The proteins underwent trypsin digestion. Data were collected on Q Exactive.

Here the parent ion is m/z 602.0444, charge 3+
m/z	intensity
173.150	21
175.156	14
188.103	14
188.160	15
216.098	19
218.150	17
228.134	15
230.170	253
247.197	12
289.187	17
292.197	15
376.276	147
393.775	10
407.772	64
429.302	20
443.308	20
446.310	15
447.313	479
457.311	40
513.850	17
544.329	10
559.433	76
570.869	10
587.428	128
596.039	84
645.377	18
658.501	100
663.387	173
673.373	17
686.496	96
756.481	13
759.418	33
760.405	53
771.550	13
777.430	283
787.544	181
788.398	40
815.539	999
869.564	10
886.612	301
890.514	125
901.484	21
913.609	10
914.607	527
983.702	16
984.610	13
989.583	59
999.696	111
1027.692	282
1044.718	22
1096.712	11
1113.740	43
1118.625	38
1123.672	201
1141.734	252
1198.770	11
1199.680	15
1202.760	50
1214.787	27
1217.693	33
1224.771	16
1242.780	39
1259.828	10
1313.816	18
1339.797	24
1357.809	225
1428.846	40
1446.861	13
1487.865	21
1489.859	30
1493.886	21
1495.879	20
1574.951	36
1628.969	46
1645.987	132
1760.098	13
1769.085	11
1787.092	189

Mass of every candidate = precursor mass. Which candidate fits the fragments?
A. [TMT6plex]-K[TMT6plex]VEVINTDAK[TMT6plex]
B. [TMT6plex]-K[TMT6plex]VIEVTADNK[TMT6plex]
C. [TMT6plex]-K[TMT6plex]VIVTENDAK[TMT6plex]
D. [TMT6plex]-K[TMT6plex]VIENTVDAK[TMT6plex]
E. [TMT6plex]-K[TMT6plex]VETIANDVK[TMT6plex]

Which one? A, [TMT6plex]-K[TMT6plex]VEVINTDAK[TMT6plex]. b and y ions matched to peaks: 17 for A, 8 for B, 10 for C, 9 for D and 8 for E.

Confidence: 0.99
Matched peaks:
188.103  internal NT-CO
216.098  internal NT
228.134  internal IN
230.170  cleaved tag
376.276  y1
429.302  y2-H2O
447.313  y2
544.329  y3-H2O
559.433  a1
587.428  b1
596.039  precursor-H2O+++
645.377  y4-H2O
658.501  a2
663.387  y4
686.496  b2
759.418  y5-H2O
760.405  y5-NH3
777.430  y5
787.544  a3
815.539  b3
886.612  a4
890.514  y6
914.607  b4
989.583  y7
999.696  a5
1027.692  b5
1113.740  a6
1118.625  y8
1141.734  b6
1199.680  y9-H2O
1214.787  a7
1217.693  y9
1224.771  b7-H2O
1242.780  b7
1339.797  b8-H2O
1357.809  b8
1428.846  b9